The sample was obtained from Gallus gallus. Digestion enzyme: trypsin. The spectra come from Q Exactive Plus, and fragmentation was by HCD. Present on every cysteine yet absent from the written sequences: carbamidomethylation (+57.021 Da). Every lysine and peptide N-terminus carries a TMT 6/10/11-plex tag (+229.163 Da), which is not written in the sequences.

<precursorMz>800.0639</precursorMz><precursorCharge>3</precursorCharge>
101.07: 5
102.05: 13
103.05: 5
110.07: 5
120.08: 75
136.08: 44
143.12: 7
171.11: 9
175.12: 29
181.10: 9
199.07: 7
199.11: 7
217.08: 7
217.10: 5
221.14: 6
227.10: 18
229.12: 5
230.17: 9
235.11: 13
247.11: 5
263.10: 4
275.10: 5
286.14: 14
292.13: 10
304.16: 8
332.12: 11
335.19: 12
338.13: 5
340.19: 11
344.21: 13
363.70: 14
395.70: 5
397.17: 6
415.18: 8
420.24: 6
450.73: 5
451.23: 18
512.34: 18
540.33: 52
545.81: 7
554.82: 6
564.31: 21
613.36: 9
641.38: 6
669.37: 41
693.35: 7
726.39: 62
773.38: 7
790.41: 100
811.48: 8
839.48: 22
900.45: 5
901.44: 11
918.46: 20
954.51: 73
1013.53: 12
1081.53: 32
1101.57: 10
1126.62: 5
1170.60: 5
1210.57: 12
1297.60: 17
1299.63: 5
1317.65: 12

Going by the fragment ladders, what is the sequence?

Converting the precursor at m/z 800.0639 (3+) to neutral mass gives 2397.170 Da.

From the C-terminus, the y series, with water plus one proton (19.018) as its origin:
y1 175.12: +156.10 = R
y2 304.16: +129.04 = E
y3 451.23: +147.07 = F
y4 564.31: +113.08 = L/I
y5 693.35: +129.04 = E
y6 790.41: +97.06 = P
y7 918.46: +128.05 = Q
y8 1081.53: +163.07 = Y
y9 1210.57: +129.04 = E
y10 1297.60: +87.03 = S
Taking the last y ion from MH+ leaves 1100.58 = a stretch that the mass alone does not identify

b series (read from the N-terminus; start 1.007, a proton):
b? 344.21: +343.20 = a gap consistent with N, or G + G, after taking off the terminal +229.16
b? 540.33: +196.12 = a gap that could be P + V
b? 669.37: +129.04 = E
b? 726.39: +57.02 = G
b? 839.48: +113.09 = L/I
b? 954.51: +115.03 = D
b? 1101.57: +147.06 = F
b? 1317.65: +216.08 = a gap that could be D + T, or E + S

These steps get as far as [343.20 Da][196.12 Da]EGLDFSEYQPELFER, leaving the gaps open. L is written for L/I.

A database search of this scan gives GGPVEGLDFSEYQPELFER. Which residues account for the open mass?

343.20: (tmt)-GG, 343.206 by calculation
196.12: PV, 196.121 by calculation
The peptide's calculated mass is 2397.169 Da.

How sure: confident
Annotation: {"101.07": "immonium Q", "102.05": "immonium E", "120.08": "immonium F", "136.08": "immonium Y", "143.12": "internal GL-CO", "171.11": "internal GL", "175.12": "y1+", "199.07": "internal SE-H2O", "199.11": "internal PE-CO", "217.08": "internal SE", "217.10": "internal FS-H2O", "227.10": "internal PE", "229.12": "internal VE", "230.17": "whole tag", "235.11": "internal FS", "263.10": "internal DF", "286.14": "internal VEG", "292.13": "internal YQ", "304.16": "y2+", "340.19": "internal PEL", "344.21": "b2+", "395.70": "y6++", "415.18": "internal EGLD", "450.73": "y7-H2O++", "451.23": "y3+", "512.34": "a4+", "540.33": "b4+", "564.31": "y4+", "641.38": "a5+", "669.37": "b5+", "693.35": "y5+", "726.39": "b6+", "773.38": "y6-NH3+", "790.41": "y6+", "811.48": "a7+", "839.48": "b7+", "900.45": "y7-H2O+", "901.44": "y7-NH3+", "918.46": "y7+", "954.51": "b8+", "1081.53": "y8+", "1101.57": "b9+", "1170.60": "b10-H2O+", "1210.57": "y9+", "1297.60": "y10+", "1299.63": "b11-H2O+", "1317.65": "b11+"}